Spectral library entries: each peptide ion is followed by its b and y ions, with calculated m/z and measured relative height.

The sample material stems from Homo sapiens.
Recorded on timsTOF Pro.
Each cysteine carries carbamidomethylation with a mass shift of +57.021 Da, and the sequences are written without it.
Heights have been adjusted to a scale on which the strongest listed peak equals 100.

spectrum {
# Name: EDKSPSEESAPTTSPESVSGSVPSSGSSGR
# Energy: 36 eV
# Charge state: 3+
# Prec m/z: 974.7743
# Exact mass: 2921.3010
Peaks
367.675; 9.2 <y8 2+>
373.172; 15.7 <b3>
406.204; 7.1 <y4>
460.204; 8.6 <b4>
463.226; 14.2 <y5>
530.725; 13.3 <b10 2+>
532.752; 18.6 <y12 2+>
550.258; 6.5 <y6>
579.251; 8.0 <b11 2+>
625.802; 16.6 <y14 2+>
629.775; 14.2 <b12 2+>
680.299; 13.9 <b13 2+>
723.815; 11.2 <b14 2+>
734.343; 100.0 <y8>
738.850; 19.8 <y16 2+>
773.331; 7.1 <b7>
782.366; 16.3 <y17 2+>
833.411; 12.4 <y9>
880.379; 20.1 <b17 2+>
902.374; 7.4 <b8>
920.443; 18.3 <y10>
929.913; 26.6 <b18 2+>
931.940; 26.0 <y20 2+>
967.458; 16.3 <y21 2+>
973.429; 17.5 <b19 2+>
977.465; 30.2 <y11>
1010.975; 26.0 <y22 2+>
1045.456; 22.5 <b21 2+>
1060.443; 12.4 <b10>
1064.497; 12.4 <y12>
1094.990; 32.8 <b22 2+>
1163.565; 3.0 <y13>
1250.597; 10.9 <y14>
1259.059; 12.7 <b26 2+>
1302.575; 7.4 <b27 2+>
1346.091; 14.2 <b28 2+>
1359.591; 12.1 <b13>
1446.623; 11.8 <b14>
1563.724; 3.5 <y17>
}

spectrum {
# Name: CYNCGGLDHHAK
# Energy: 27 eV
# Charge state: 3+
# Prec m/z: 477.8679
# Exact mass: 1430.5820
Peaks
218.150; 90.5 <y2>
304.151; 100.0 <y5 2+>
324.101; 43.1 <b2>
355.209; 69.8 <y3>
360.693; 28.4 <y6 2+>
438.144; 69.8 <b3>
492.268; 54.3 <y4>
497.730; 75.0 <y9 2+>
554.751; 89.6 <y10 2+>
598.175; 19.0 <b4>
607.295; 56.9 <y5>
636.283; 58.6 <y11 2+>
720.379; 32.8 <y6>
777.400; 25.0 <y7>
834.422; 17.2 <y8>
994.452; 39.6 <y9>
}

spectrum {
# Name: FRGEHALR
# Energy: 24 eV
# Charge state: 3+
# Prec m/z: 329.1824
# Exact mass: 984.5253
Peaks
288.203; 31.2 <y2>
304.177; 18.9 <b2>
359.240; 100.0 <y3>
361.198; 20.3 <b3>
490.241; 50.9 <b4>
496.299; 10.9 <y4>
625.342; 14.7 <y5>
627.300; 4.2 <b5>
682.363; 25.3 <y6>
}

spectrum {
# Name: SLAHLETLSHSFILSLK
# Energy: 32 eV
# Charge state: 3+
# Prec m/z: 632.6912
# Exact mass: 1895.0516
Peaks
272.160; 4.6 <b3>
347.229; 38.1 <y3>
409.219; 24.3 <b4>
460.313; 30.7 <y4>
516.298; 42.7 <y9 2+>
522.303; 12.8 <b5>
545.288; 27.5 <b10 2+>
572.840; 47.2 <y10 2+>
573.397; 14.2 <y5>
588.804; 100.0 <b11 2+>
651.346; 20.6 <b6>
662.338; 25.2 <b12 2+>
718.880; 38.1 <b13 2+>
720.465; 17.0 <y6>
744.427; 35.8 <y13 2+>
752.394; 20.2 <b7>
807.497; 29.3 <y7>
812.956; 29.8 <y14 2+>
848.475; 33.0 <y15 2+>
944.556; 19.3 <y8>
}

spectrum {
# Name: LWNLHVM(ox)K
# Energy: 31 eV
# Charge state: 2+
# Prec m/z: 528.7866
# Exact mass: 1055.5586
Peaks
294.148; 67.5 <y2>
300.171; 100.0 <b2>
393.217; 88.6 <y3>
414.214; 57.9 <b3>
530.276; 54.4 <y4>
643.360; 69.3 <y5>
664.357; 29.8 <b5>
757.403; 38.6 <y6>
910.460; 37.7 <b7>
943.482; 51.8 <y7>
}

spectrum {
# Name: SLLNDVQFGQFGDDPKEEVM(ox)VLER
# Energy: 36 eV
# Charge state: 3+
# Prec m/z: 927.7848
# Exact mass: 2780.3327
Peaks
201.123; 100.0 <b2>
304.162; 58.9 <y2>
314.207; 67.3 <b3>
428.250; 24.3 <b4>
516.314; 22.4 <y4>
543.277; 41.1 <b5>
623.329; 99.1 <y10 2+>
642.346; 44.8 <b6>
663.349; 77.6 <y5>
680.842; 63.6 <y11 2+>
762.418; 9.3 <y6>
766.867; 64.5 <y13 2+>
770.404; 52.3 <b7>
840.401; 46.7 <y14 2+>
891.460; 12.2 <y7>
904.430; 68.2 <y15 2+>
917.473; 52.3 <b8>
932.941; 56.1 <y16 2+>
974.494; 11.2 <b9>
1006.475; 58.0 <y17 2+>
1020.503; 30.8 <y8>
1060.003; 50.5 <b19 2+>
1070.504; 71.0 <y18 2+>
1120.039; 53.3 <y19 2+>
1133.520; 48.6 <b20 2+>
1177.552; 62.6 <y20 2+>
1183.054; 10.3 <b21 2+>
1234.574; 45.8 <y21 2+>
1291.116; 40.2 <y22 2+>
1421.670; 21.5 <b13>
1536.697; 58.9 <b14>
}

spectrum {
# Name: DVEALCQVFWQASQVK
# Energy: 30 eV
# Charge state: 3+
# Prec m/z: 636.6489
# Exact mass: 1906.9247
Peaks
215.103; 21.4 <b2>
246.181; 74.5 <y2>
344.145; 62.3 <b3>
415.182; 53.1 <b4>
423.727; 100.0 <y7 2+>
461.272; 53.1 <y4>
528.266; 11.2 <b5>
532.309; 82.7 <y5>
660.367; 30.6 <y6>
688.297; 22.4 <b6>
690.840; 83.7 <y11 2+>
747.382; 28.6 <y12 2+>
816.356; 68.4 <b7>
846.447; 49.0 <y7>
915.424; 12.2 <b8>
993.515; 51.0 <y8>
1092.584; 29.6 <y9>
}

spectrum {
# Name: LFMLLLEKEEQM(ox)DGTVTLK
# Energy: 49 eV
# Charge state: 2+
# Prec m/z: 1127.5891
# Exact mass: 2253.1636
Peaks
261.160; 43.6 <b2>
361.245; 100.0 <y3>
392.200; 38.5 <b3>
460.313; 72.7 <y4>
505.284; 81.2 <b4>
561.361; 23.9 <y5>
618.368; 41.0 <b5>
618.382; 54.7 <y6>
731.452; 49.6 <b6>
860.495; 10.3 <b7>
880.444; 61.5 <y8>
988.590; 10.3 <b8>
1008.503; 19.7 <y9>
1117.633; 43.6 <b9>
1137.546; 52.1 <y10>
1246.675; 22.2 <b10>
1266.588; 23.1 <y11>
1394.683; 36.7 <y12>
}

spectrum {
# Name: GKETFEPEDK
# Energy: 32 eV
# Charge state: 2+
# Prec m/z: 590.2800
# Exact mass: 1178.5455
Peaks
262.140; 45.0 <y2>
315.166; 32.9 <b3>
391.182; 20.7 <y3>
416.214; 32.0 <b4>
488.235; 100.0 <y4>
563.282; 24.8 <b5>
617.278; 59.0 <y5>
692.325; 17.6 <b6>
764.346; 29.3 <y6>
865.394; 31.1 <y7>
918.420; 5.0 <b8>
994.436; 29.3 <y8>
}

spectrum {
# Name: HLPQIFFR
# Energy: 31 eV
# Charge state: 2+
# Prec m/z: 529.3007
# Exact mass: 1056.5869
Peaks
251.150; 36.5 <b2>
322.187; 8.7 <y2>
469.256; 31.2 <y3>
476.262; 10.8 <b4>
582.340; 11.5 <y4>
589.346; 9.2 <b5>
710.398; 8.0 <y5>
736.414; 8.7 <b6>
807.451; 100.0 <y6>
883.482; 5.3 <b7>
920.535; 18.8 <y7>
}

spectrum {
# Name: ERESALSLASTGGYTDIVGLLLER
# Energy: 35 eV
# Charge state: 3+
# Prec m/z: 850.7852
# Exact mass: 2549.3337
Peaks
304.162; 45.4 <y2>
417.246; 29.6 <y3>
443.735; 92.1 <b8 2+>
479.254; 31.6 <b9 2+>
502.226; 32.9 <b4>
514.311; 17.1 <y9 2+>
522.770; 46.7 <b10 2+>
530.330; 48.7 <y4>
573.263; 9.9 <b5>
601.804; 46.7 <b12 2+>
630.315; 52.0 <b13 2+>
643.414; 44.7 <y5>
646.366; 44.7 <y11 2+>
686.347; 34.9 <b6>
700.435; 100.0 <y6>
703.388; 32.2 <y13 2+>
711.847; 41.5 <b14 2+>
753.912; 42.8 <y14 2+>
762.370; 30.3 <b15 2+>
773.379; 52.0 <b7>
797.428; 35.5 <y15 2+>
799.504; 67.8 <y7>
819.884; 41.5 <b16 2+>
832.946; 39.5 <y16 2+>
876.426; 59.9 <b17 2+>
886.463; 46.0 <b8>
912.588; 29.6 <y8>
925.960; 40.1 <b18 2+>
954.471; 27.6 <b19 2+>
957.500; 41.5 <b9>
989.546; 27.0 <y19 2+>
1027.615; 7.2 <y9>
1044.532; 34.2 <b10>
1128.662; 36.8 <y10>
1145.580; 15.1 <b11>
1202.601; 27.0 <b12>
1259.623; 14.5 <b13>
1348.747; 7.2 <y12>
1405.769; 14.5 <y13>
1422.686; 29.6 <b14>
1593.848; 8.6 <y15>
}